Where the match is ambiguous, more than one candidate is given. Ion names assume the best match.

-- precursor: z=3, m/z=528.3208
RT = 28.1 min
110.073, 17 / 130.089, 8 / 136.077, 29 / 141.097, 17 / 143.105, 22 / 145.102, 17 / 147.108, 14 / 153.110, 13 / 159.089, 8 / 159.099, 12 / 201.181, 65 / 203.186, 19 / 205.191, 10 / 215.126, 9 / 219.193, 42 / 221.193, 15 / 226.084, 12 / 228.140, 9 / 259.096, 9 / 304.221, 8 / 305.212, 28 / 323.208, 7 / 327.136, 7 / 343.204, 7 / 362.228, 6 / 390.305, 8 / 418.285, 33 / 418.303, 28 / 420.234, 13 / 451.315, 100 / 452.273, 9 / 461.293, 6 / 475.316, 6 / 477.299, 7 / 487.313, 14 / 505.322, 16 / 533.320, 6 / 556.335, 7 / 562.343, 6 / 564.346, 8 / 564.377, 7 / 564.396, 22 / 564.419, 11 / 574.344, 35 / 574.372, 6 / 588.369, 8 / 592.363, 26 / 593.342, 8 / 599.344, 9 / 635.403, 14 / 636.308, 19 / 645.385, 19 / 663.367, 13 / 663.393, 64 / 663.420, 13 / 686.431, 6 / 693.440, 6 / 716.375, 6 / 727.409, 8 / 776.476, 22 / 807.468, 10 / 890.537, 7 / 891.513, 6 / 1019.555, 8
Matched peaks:
m/z 451.315: y1
m/z 564.396: y2
m/z 693.440: y3
m/z 807.468: y4
m/z 418.303: b1
m/z 505.322: b2
m/z 592.363: b3
m/z 663.393: b4
m/z 776.476: b5
m/z 890.537: b6
m/z 1019.555: b7
m/z 452.273: y5-NH3++
m/z 487.313: b2-H2O
m/z 574.344: b3-H2O
m/z 645.385: b4-H2O
m/z 390.305: a1
m/z 564.377: a3
m/z 305.212: whole tag
Peptide: [iTRAQ8plex]-LSSALNELK[iTRAQ8plex] (confidence 99%)
Mods: an iTRAQ 8-plex tag on the N-terminus and an iTRAQ 8-plex tag on K9; Error: -9.2 ppm; Matched intensity: 42%; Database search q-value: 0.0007; Residues the ladder does not order: none

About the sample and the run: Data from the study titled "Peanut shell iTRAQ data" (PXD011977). Species sampled: Arachis hypogaea. Experimental condition: run type: fraction series; material: shell; extract: high-pH reversed-phase peptide fraction; itraq channels: mixed treatment conditions. Protease for the digest: trypsin. Acquisition was done on TripleTOF 5600.